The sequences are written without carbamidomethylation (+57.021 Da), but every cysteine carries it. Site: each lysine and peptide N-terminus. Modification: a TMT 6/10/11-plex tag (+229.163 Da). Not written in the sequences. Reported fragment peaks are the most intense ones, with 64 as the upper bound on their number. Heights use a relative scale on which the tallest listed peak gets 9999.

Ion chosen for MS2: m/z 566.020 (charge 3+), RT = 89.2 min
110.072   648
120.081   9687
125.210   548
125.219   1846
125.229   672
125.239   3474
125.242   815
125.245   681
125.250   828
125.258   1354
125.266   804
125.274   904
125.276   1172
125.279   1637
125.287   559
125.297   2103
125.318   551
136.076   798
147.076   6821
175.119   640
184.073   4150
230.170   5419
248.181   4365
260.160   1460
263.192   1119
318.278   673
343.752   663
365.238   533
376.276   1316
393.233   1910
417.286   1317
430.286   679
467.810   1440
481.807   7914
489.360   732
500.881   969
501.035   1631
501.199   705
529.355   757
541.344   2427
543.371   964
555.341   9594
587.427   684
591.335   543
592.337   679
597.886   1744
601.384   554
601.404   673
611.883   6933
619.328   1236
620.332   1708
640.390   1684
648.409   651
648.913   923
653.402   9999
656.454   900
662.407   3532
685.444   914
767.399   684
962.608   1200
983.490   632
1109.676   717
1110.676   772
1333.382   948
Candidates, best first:
* KVFEFLTLLQ (very strong)
Modifications: only the fixed ones; Formula: C77[13C]8H136N14[15N]2O19; Taxon: Gadus morhua; Measured neutral mass: 1695.038 Da; Cleavage: one end was not made by the enzyme; Order not shown by the fragments: none
Annotation:
120.081  F immonium
147.076  y1
230.170  tag ion
260.160  y2
343.752  b2^2
417.286  b3^2
481.807  b4^2
555.341  b5^2
587.427  b1
611.883  b6^2
653.402  b7-H2O^2
662.407  b7^2
962.608  b4
1109.676  b5
1110.676  b5 isotope

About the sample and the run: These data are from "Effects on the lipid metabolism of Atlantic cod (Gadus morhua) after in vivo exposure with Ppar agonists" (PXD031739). The biological source of the sample is Gadus morhua. Sample details: material: liver. The proteins were cleaved with trypsin. The peptide ions were fragmented by HCD; the mass spectrometer was Q Exactive.